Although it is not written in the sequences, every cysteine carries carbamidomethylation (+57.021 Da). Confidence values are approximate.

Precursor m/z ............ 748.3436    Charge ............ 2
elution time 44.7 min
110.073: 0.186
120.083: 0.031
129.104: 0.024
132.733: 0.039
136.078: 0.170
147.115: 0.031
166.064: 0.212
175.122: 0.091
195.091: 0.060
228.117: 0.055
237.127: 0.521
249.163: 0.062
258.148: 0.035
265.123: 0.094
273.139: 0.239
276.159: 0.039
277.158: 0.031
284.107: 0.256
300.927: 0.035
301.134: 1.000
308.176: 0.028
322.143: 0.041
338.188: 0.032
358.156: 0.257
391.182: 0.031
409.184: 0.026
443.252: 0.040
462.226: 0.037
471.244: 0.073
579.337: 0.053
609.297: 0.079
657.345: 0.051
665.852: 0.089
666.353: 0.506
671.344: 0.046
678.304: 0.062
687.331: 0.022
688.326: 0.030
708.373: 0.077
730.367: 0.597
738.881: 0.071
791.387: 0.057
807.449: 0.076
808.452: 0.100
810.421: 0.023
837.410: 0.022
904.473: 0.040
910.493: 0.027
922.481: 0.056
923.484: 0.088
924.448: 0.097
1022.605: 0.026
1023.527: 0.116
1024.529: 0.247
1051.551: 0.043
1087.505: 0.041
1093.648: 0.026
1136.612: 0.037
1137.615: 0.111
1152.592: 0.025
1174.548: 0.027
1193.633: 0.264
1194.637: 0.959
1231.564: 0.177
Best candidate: TYGSYSEVFADEK, probability 99%
PTMs: none
Precursor error: +14.2 ppm
Backbone bonds with an ion: 11 of 12
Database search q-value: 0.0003
Order taken from the database: T1-Y2
Annotation:
y1 147.115
y2 276.159
y3 391.182
y4 462.226
y5 609.297
y6 708.373
y7 837.410
y8 924.448
y9 1087.505
y10 1174.548
y11 1231.564
b2 265.123
b3 322.143
b4 409.184
y1-18 129.104
y2-18 258.148
a2 237.127
F immonium 120.083
Y immonium 136.078

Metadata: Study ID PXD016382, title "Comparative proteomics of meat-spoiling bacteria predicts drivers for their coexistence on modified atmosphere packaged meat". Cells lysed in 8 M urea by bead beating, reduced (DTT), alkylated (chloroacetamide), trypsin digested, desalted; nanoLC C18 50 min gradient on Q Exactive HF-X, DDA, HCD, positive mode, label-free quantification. Conditions of this sample: material: bacterial cells; medium: meat simulation medium; time: exponential growth phase. Digestion enzyme: trypsin. The instrument was Q Exactive HF-X, and the fragmentation method was HCD.